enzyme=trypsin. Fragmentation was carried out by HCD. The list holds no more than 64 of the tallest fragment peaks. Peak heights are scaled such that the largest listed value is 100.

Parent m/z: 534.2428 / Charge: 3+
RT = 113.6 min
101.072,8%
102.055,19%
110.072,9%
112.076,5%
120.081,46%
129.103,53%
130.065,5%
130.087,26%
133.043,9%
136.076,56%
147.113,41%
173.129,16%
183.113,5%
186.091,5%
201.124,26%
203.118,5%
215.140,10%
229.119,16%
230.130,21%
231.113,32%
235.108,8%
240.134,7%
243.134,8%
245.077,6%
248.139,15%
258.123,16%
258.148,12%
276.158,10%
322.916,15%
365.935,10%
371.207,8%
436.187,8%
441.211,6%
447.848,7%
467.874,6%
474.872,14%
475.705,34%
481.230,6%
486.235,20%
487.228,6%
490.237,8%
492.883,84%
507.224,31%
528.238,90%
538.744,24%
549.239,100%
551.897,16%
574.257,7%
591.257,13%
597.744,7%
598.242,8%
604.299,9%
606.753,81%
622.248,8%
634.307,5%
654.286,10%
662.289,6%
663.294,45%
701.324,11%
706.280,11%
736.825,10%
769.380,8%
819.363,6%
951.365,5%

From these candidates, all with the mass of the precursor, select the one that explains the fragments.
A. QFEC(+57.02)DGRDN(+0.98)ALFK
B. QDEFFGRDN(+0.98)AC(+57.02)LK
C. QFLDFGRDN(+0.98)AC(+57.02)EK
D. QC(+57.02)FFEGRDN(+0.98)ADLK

C = QFLDFGRDN(+0.98)AC(+57.02)EK.

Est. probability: 99%
Fragment ions: 101.072 -> a1, 102.055 -> E immonium, 120.081 -> F immonium, 129.103 -> y1-H2O, 130.087 -> y1-NH3, 133.043 -> C(cam) immonium, 147.113 -> y1, 201.124 -> int LD-CO, 229.119 -> int LD, 248.139 -> a2, 258.123 -> b2-H2O, 258.148 -> y2-H2O, 276.158 -> y2, 371.207 -> b3-H2O, 436.187 -> y3, 475.705 -> y8++, 481.230 -> b8-H2O++, 486.235 -> b4-H2O, 490.237 -> b8++, 507.224 -> y4, 528.238 -> precursor-H2O+++, 538.744 -> b9-H2O++, 549.239 -> y9++, 597.744 -> y10-H2O++, 598.242 -> y10-NH3++, 606.753 -> y10++, 622.248 -> y5, 736.825 -> y12++